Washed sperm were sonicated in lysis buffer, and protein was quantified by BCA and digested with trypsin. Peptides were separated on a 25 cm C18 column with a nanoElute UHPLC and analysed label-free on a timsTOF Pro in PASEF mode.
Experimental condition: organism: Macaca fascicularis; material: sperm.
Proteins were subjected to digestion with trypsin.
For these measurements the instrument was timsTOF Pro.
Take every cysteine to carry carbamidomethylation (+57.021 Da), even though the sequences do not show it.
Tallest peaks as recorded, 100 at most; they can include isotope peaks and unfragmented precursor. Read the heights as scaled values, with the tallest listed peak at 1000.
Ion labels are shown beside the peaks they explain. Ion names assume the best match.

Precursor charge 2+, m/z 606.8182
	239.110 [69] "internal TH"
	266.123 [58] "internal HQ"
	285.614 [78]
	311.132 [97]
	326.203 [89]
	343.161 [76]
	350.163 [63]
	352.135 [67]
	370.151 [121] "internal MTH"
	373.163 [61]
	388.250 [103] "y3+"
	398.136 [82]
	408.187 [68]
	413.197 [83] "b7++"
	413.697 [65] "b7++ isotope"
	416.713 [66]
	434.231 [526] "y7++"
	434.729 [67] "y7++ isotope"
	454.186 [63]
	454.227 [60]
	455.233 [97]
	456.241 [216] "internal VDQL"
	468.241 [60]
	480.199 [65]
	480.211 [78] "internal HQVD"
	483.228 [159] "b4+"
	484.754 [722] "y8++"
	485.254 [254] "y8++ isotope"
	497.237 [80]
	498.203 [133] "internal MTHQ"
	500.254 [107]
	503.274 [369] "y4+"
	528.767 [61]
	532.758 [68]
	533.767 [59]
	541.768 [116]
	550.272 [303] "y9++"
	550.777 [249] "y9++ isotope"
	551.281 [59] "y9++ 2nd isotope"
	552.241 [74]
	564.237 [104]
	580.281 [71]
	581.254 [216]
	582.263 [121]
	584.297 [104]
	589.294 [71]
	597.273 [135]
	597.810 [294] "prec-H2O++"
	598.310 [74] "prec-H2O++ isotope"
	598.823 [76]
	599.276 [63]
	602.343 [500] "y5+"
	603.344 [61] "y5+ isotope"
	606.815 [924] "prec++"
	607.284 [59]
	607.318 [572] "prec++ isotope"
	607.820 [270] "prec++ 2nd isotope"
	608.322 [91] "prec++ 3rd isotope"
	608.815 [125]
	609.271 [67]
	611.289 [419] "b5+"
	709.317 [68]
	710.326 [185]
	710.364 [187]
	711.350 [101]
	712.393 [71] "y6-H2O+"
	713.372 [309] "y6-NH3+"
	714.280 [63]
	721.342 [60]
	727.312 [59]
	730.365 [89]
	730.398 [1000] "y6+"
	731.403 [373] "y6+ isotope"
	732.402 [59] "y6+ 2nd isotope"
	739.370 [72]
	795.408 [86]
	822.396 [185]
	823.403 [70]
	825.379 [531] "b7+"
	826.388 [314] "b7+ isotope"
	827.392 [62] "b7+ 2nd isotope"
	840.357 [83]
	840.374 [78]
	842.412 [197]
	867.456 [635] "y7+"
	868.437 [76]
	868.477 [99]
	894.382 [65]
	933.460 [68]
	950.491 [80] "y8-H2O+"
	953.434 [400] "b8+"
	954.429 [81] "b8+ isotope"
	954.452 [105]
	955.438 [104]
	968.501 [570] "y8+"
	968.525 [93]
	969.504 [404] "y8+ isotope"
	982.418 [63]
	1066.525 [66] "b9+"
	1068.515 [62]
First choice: IMTHQVDQLK, probability 99%
Modified residues: none
Elemental formula: C52H89N15O16S
Theoretical neutral mass: 1211.6332 Da
Bonds covered: 9 of 9
Stretches of unproven order: none